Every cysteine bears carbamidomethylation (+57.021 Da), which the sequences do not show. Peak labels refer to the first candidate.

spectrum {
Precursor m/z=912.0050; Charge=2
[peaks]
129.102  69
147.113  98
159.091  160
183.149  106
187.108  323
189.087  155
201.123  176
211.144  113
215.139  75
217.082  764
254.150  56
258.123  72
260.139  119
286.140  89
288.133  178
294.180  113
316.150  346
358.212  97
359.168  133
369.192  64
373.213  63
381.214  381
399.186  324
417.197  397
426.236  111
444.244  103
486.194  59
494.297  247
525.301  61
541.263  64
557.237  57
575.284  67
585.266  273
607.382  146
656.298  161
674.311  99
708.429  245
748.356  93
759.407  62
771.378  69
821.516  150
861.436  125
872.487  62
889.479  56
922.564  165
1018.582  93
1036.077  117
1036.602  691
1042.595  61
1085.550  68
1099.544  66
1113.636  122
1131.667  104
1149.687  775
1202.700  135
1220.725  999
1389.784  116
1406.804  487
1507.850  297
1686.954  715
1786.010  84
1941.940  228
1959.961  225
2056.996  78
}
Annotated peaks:
y1 +K 147.113
y2 +F 294.180
y3 +S 381.214
y4 +L 494.297
y5 +L 607.382
y6 +T 708.429
y7 +L 821.516
y8 +T 922.564
y9 +N 1036.602
y10 +L 1149.687
y11 +A 1220.725
y12 +W 1406.804
y13 +T 1507.850
b2 +SE 217.082
b3 +V 316.150
b4 +T 417.197
b6 +WA 674.311
y1-H2O 129.102
y10-H2O 1131.667
y12-NH3 1389.784
b4-H2O 399.186
b5-H2O 585.266
b6-H2O 656.298
a2 189.087
internal VT 201.123
internal TL 215.139
internal WA 258.123
internal TW-CO 260.139
internal TW 288.133
internal TWA 359.168
immonium W 159.091
Hits:
1) SEVTWALNTLTLLSFK - 0.99
PTMs: none | Calculated monoisotopic mass: 1821.9877 Da | Observed mass: 1821.995 Da

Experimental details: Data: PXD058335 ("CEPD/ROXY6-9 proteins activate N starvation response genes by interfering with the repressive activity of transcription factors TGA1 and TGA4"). The origin of the sample is Arabidopsis thaliana. Experimental condition: strain: Col-0; material: root; treatment: biotin 150 µM, 1 h; extract: streptavidin pull-down of biotinylated proteins. The peptides result from digestion with trypsin. The experiment used Q Exactive HF as its mass spectrometer. Note that fragments of known charge are reported as if singly charged.